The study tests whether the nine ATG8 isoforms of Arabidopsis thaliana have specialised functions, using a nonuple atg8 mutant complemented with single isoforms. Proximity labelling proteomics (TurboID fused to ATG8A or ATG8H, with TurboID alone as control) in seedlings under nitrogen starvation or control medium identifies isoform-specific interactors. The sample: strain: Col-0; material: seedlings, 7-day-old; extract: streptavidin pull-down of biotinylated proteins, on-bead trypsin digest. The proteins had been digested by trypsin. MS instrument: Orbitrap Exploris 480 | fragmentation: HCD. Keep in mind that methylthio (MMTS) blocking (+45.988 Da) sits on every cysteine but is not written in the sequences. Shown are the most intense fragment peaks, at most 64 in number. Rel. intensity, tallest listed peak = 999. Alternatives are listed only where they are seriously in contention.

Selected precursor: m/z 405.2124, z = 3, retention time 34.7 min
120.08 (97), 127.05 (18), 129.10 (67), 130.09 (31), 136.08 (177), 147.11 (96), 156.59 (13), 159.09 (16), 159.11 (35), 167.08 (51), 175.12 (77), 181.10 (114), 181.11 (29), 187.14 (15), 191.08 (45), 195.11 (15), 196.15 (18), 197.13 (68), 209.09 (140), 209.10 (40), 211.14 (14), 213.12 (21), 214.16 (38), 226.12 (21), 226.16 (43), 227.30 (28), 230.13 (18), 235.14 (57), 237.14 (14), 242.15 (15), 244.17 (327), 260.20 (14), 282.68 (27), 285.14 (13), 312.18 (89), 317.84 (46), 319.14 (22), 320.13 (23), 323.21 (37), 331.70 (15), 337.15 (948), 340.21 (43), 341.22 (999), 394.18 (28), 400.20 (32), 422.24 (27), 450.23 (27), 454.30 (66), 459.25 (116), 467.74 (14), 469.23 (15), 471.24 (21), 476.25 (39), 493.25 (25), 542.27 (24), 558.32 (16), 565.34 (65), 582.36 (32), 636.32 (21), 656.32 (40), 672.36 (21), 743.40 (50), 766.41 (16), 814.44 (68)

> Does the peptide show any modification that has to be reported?
No, none to report.

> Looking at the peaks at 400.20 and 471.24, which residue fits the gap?
Here the gap is 71.04, a match for alanine (A) with its residue mass of 71.04.

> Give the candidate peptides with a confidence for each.
YVHAANVFHR
Est. probability: 99%

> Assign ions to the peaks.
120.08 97 immonium F
127.05 18 unknown
129.10 67 unknown
130.09 31 unknown
136.08 177 immonium Y
147.11 96 unknown
156.59 13 y2++
159.09 16 unknown
159.11 35 unknown
167.08 51 unknown
175.12 77 y1
181.10 114 unknown
181.11 29 unknown
187.14 15 unknown
191.08 45 unknown
195.11 15 unknown
196.15 18 unknown
197.13 68 unknown
209.09 140 unknown
209.10 40 unknown
211.14 14 unknown
213.12 21 unknown
214.16 38 unknown
226.12 21 unknown
226.16 43 unknown
227.30 28 unknown
230.13 18 y3++
235.14 57 a2
237.14 14 unknown
242.15 15 unknown
244.17 327 unknown
260.20 14 unknown
282.68 27 unknown
285.14 13 unknown
312.18 89 y2
317.84 46 y8+++
319.14 22 unknown
320.13 23 unknown
323.21 37 unknown
331.70 15 unknown
337.15 948 unknown
340.21 43 unknown
341.22 999 unknown
394.18 28 internal HAAN
400.20 32 b3
422.24 27 unknown
450.23 27 unknown
454.30 66 unknown
459.25 116 y3
467.74 14 y8-NH3++
469.23 15 unknown
471.24 21 b4
476.25 39 y8++
493.25 25 unknown
542.27 24 b5
558.32 16 y4
565.34 65 unknown
582.36 32 unknown
636.32 21 unknown
656.32 40 b6
672.36 21 y5
743.40 50 y6
766.41 16 unknown
814.44 68 y7